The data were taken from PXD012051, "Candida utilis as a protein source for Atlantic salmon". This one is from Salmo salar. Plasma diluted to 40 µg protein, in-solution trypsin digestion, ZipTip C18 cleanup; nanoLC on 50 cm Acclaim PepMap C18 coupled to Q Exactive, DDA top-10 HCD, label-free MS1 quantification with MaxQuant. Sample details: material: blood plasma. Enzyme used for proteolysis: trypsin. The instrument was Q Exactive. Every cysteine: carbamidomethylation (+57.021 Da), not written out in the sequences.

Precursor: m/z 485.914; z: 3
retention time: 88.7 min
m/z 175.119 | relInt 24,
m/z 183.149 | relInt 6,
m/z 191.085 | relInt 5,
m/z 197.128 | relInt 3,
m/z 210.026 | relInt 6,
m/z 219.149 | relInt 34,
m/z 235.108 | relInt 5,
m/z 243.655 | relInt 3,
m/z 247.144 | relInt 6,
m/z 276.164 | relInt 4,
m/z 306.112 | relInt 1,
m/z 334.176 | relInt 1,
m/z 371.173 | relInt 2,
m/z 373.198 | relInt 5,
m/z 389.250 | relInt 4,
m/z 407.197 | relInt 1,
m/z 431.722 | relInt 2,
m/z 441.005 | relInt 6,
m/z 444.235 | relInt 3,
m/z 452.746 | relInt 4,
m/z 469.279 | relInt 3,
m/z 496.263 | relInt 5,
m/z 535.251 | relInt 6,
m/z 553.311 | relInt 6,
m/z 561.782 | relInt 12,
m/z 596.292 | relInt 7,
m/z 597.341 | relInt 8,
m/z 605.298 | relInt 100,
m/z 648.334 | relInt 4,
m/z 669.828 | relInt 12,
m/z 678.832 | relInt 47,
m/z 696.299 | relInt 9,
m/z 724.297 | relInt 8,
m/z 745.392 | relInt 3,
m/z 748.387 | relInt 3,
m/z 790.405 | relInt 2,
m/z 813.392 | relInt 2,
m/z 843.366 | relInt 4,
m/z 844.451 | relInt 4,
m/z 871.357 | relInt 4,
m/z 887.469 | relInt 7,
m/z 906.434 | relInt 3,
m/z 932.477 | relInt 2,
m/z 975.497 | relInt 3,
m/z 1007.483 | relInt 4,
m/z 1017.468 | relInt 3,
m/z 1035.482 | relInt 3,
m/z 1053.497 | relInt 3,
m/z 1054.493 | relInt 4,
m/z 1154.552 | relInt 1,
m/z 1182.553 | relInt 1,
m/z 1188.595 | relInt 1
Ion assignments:
- 175.119: y1 +R
- 276.164: y2 +T
- 389.250: y3 +L
- 243.655: y4(2+) +P
- 452.746: y8(2+)
- 496.263: y9(2+) +S
- 561.782: y10(2+) +M
- 605.298: y11(2+) +S
- 678.832: y12(2+) +F
- 247.144: b2 +VF
- 334.176: b3 +S
- 469.279: y4-17
- 790.405: y7-17
- 444.235: y8-17(2+)
- 596.292: y11-18(2+)
- 669.828: y12-18(2+)
- 219.149: a2
- 235.108: internal-FS
- 306.112: internal-SMS
Sequences that fit:
* VFSMSPGLEPLTR with a sodium ion in place of a proton (+21.982 Da) (unlocalised) (90%)
Observed mass: 1454.720 Da